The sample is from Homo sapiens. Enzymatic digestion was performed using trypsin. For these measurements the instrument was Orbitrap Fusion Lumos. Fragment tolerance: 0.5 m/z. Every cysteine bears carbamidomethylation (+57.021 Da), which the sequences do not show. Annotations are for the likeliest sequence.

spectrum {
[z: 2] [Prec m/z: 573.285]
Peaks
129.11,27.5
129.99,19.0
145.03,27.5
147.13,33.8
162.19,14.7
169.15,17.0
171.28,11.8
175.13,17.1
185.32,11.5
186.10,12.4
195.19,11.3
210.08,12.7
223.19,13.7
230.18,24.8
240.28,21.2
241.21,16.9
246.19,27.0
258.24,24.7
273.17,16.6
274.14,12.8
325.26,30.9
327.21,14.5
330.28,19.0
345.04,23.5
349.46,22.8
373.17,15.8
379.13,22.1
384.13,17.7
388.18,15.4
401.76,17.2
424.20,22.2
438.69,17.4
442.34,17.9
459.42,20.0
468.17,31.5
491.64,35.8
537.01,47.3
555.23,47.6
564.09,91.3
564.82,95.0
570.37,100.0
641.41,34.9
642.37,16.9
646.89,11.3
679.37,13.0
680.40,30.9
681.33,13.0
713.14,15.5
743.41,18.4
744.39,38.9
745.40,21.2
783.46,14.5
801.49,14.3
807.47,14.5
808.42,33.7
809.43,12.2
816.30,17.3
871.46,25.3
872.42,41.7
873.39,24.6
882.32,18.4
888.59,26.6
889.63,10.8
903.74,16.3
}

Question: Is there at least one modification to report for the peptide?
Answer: No reportable modification.

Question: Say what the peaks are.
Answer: 147.13: y1 +K | 246.19: y2 +V | 570.37: y6 | 641.41: y7 +A | 801.49: y8 +C | 888.59: y9 +S | 258.24: b2 +QE | 129.11: y1-H2O | 871.46: y9-NH3 | 882.32: b9-H2O | 230.18: a2 | 327.21: b3-H2O or y3-H2O | 345.04: b3 or y3 | 564.09: precursor-H2O++ | 642.37: y7 isotope | 889.63: y9 isotope

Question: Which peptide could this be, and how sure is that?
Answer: QESCAPGAVVK [almost certain]

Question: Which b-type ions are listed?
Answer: b2.

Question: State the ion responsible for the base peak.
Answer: That's y6 at m/z 570.37, in other words the last 6 residues (PGAVVK), charge 1+.

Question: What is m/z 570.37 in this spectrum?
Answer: m/z 570.37 represents y6, namely the last 6 residues (PGAVVK), charge 1+.

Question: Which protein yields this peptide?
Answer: Regulator of nonsense transcripts 3A (UPF3A, Q9H1J1), residues 312 to 322.